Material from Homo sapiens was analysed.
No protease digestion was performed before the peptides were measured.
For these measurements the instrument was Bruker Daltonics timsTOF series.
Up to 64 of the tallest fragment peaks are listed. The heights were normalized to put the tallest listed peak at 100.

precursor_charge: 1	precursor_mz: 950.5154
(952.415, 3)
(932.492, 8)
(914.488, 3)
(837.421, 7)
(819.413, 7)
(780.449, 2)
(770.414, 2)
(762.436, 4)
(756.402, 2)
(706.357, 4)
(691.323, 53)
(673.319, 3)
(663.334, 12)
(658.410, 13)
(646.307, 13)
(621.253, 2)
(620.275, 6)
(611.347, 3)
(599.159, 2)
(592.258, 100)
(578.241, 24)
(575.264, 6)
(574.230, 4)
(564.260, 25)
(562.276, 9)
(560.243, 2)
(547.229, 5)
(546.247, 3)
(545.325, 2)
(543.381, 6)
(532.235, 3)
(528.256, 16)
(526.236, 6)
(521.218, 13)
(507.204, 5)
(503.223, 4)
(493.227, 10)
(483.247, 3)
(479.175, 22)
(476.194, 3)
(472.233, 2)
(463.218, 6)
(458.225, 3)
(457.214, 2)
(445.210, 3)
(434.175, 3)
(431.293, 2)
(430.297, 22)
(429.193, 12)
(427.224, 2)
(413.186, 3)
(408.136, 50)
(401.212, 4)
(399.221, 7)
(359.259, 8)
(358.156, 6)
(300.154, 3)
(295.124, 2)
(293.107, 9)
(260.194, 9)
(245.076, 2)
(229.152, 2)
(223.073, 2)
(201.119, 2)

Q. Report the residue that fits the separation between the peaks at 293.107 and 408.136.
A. Subtraction gives 115.029, which matches the residue mass of aspartate (D) (115.027).

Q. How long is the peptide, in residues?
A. Residue count: 8.

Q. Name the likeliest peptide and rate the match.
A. YEDIAVKL, confident

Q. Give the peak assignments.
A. {"260.194": "y2 +KL", "359.259": "y3 +V", "430.297": "y4 +A", "543.381": "y5 +I", "658.410": "y6 +D", "293.107": "b2 +YE", "408.136": "b3 +D", "521.218": "b4 +I", "592.258": "b5 +A", "691.323": "b6 +V", "819.413": "b7 +K", "770.414": "y7-NH3", "673.319": "b6-H2O", "493.227": "a4", "564.260": "a5", "663.334": "a6", "932.492": "prec-H2O", "245.076": "int ED", "300.154": "int DIA", "358.156": "int EDI", "399.221": "int DIAV", "429.193": "int EDIA", "431.293": "y4 isotope"}

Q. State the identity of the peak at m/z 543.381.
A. The peak at m/z 543.381 is the ion y5, which here means the last 5 residues (IAVKL), charge 1+.